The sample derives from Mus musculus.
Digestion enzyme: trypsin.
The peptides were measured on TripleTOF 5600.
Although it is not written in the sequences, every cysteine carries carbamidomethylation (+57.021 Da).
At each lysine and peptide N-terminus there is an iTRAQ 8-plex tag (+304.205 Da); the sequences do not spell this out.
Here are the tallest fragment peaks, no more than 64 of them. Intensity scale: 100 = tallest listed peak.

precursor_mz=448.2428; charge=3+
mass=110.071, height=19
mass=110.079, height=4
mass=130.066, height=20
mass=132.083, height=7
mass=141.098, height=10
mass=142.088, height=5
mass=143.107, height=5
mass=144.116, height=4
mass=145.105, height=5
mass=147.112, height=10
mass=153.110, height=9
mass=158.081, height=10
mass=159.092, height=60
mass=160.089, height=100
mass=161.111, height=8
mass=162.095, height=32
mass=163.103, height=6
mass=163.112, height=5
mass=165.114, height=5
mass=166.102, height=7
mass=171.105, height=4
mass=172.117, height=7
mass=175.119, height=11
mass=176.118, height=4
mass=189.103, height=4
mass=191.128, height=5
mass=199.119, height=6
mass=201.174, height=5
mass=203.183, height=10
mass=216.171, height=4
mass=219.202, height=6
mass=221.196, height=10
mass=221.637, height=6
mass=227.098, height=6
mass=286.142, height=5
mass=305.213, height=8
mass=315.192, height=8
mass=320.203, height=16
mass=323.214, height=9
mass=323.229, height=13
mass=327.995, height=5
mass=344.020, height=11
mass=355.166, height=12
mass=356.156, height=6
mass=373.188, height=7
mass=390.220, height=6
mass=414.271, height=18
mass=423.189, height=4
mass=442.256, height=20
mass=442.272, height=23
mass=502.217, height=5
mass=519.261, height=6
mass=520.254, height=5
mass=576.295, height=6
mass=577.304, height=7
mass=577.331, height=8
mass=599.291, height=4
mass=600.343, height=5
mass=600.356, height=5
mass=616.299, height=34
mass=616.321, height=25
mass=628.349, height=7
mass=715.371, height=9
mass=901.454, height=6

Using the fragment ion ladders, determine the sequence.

The 3+ precursor ion, m/z 448.2428, has neutral mass 1341.707 Da.

y series, reading in from the C-terminus, initial value water plus a proton (19.018):
y1 175.119: +156.101 = R
y 519.261: +344.142 = a gap, left open
y 616.299: +97.038 = P
y 715.371: +99.072 = V
y 901.454: +186.083 = W
From the final y ion to the whole peptide (MH+): 441.26 = H with the terminal +304.21

Starting from a proton (1.007), the b series reads from the N-terminus:
b1 442.272: +441.265 = H with the terminal +304.21
b2 628.349: +186.077 = W

Partial sequence: HWVP[344.142 Da]R.

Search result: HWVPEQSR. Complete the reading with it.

344.142 = EQS (calculated 344.133)
Peptide mass: 1341.710 Da (calculated).

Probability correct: 98%
Peak annotations:
- imm. H, 110.071
- imm. W, 159.092
- y1, 175.119
- b1^2+, 221.637
- tag ion, 305.213
- y3-NH3, 373.188
- a1, 414.271
- b1, 442.272
- y4-NH3, 502.217
- y4, 519.261
- b7-NH3^2+, 576.295
- a2, 600.356
- y5, 616.299
- b2, 628.349
- y6, 715.371
- y7, 901.454